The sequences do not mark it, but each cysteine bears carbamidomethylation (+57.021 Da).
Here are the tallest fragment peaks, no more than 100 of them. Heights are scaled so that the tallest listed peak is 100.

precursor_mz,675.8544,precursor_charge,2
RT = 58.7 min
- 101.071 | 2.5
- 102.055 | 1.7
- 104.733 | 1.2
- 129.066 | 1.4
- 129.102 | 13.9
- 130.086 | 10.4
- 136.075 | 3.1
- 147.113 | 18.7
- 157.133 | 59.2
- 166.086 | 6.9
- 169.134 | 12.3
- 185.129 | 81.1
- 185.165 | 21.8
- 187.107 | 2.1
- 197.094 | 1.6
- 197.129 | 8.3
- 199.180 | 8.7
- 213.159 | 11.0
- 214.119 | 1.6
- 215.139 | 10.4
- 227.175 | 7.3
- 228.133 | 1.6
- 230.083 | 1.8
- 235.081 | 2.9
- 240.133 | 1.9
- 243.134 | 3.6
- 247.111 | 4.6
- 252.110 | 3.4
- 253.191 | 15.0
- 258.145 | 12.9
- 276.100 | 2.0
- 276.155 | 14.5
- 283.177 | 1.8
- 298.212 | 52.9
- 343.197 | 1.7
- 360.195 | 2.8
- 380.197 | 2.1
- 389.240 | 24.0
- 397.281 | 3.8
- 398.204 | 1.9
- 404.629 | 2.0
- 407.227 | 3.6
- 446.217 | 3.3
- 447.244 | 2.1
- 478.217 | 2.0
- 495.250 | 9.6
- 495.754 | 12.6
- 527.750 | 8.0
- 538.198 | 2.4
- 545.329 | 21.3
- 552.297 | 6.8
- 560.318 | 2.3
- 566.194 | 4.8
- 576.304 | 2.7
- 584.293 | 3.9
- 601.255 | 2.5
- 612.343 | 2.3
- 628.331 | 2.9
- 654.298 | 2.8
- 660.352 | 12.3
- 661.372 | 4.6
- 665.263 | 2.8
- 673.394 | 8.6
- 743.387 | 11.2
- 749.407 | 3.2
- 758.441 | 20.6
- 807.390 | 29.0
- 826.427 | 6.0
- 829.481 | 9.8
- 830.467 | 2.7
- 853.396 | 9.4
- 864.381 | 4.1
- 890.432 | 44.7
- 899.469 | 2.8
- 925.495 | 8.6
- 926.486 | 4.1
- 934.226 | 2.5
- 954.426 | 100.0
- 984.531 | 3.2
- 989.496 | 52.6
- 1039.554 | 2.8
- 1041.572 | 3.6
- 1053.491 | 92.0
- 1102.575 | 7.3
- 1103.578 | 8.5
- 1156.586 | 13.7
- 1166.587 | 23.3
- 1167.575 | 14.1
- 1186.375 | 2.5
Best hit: ALIVM(+15.99)M(+15.99)DGVLEK
How sure: 0.99
Competing matches: none close
Precursor mass error: +0.6 ppm | Cleavages seen: 9 of 11 | Precursor neutral mass: 1349.694 Da | Stretches of unproven order: A1-L2, G8-V9
Annotation:
y1: 147.113
y2: 276.155
y3: 389.240
y5: 545.329
y6: 660.352
y7: 807.390
y8: 954.426
y9: 1053.491
y10: 1166.587
b2: 185.129
b3: 298.212
b4: 397.281
y1-18: 129.102
y1-17: 130.086
y2-18: 258.145
y8-64: 890.432
y9-64: 989.496
y10-64: 1102.575
a2: 157.133
internal IV-28: 185.165
internal LI-28: 199.180
internal IV: 213.159
internal LE-28: 215.139
internal LI: 227.175
internal LE: 243.134
internal VM(+15.99): 247.111
internal IVM(+15.99): 360.195
Imm-E: 102.055
y10-64 13C: 1103.578

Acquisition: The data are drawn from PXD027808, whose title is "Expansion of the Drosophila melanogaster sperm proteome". The sample was prepared from Drosophila melanogaster. Sperm in LDS buffer with reducing agent, 1D SDS-PAGE, in-gel trypsin digestion; nano C18 EASY-spray column, 120 min acetonitrile gradient; Q Exactive, data-dependent Top 20 MS/MS. Experimental condition: strain: w1118; material: sperm from seminal vesicles; time: 7 days old; medium: cornmeal medium. Peptides were generated by digestion with trypsin. Spectrometer: Q Exactive.